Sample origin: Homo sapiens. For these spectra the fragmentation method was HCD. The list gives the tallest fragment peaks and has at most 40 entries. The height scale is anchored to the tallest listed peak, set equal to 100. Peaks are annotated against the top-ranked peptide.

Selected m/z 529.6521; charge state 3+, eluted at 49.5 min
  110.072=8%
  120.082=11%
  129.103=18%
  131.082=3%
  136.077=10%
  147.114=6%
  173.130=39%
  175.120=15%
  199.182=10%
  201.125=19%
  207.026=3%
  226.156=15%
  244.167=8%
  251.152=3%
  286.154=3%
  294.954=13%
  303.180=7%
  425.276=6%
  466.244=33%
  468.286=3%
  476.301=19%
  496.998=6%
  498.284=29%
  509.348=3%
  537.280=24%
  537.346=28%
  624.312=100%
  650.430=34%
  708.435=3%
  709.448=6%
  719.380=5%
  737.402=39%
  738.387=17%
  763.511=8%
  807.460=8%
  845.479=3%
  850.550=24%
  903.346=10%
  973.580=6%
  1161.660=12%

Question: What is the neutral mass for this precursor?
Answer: Neutral mass: 1585.934 Da; formula: (m/z − 1.00728) × 3.

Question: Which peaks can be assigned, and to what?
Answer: 136.077 -> Y immonium | 173.130 -> a2 | 175.120 -> y1 | 201.125 -> b2 | 226.156 -> int. PK | 286.154 -> y2-NH3 | 303.180 -> y2 | 425.276 -> int. PTII | 466.244 -> y3 | 537.280 -> y4 | 537.346 -> int. PKPTI | 624.312 -> y5 | 650.430 -> int. PKPTII | 719.380 -> y6-H2O | 737.402 -> y6 | 850.550 -> b8 | 1161.660 -> y10

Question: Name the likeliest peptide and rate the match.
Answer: {"SLPKPTIILSAYQR": "very strong, 99%"}

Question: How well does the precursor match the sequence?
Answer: Against the calculated m/z of 529.6470, the error is +9.6 ppm.

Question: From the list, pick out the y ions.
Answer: y1, y2, y3, y4, y5, y6 and y10.